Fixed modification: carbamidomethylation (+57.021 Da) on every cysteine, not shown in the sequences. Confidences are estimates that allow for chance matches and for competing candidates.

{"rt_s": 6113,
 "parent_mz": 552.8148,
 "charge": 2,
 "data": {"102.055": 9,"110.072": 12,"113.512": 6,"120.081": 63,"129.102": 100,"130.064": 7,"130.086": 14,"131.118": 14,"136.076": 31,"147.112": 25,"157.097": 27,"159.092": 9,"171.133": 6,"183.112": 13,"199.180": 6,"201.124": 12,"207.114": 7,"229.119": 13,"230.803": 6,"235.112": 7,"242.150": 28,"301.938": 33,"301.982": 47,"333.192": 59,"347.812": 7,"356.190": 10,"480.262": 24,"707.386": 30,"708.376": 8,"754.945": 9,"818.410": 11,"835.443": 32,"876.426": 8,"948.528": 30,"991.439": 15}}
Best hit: GVLQNLFWK
Probability: 99%
Close rivals: -
PTMs: none; Matched intensity: 63%; Cleavages seen: 6 of 8; Measured neutral mass: 1103.615 Da; Order not fixed by the main ion series: G1-V2, N5-L6
Fragment ions:
y1: 147.112
y2: 333.192
y3: 480.262
y5: 707.386
y6: 835.443
y7: 948.528
b2: 157.097
y1-NH3: 130.086
y6-NH3: 818.410
a2: 129.102
int LQ: 242.150
int LQN: 356.190
imm. F: 120.081
imm. W: 159.092

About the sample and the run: Species of origin: Arabidopsis thaliana. Sample details: strain: Columbia-0; genotype: wild type. Cleaved with trypsin. The peptide ions were fragmented by HCD; the mass spectrometer was Q Exactive HF.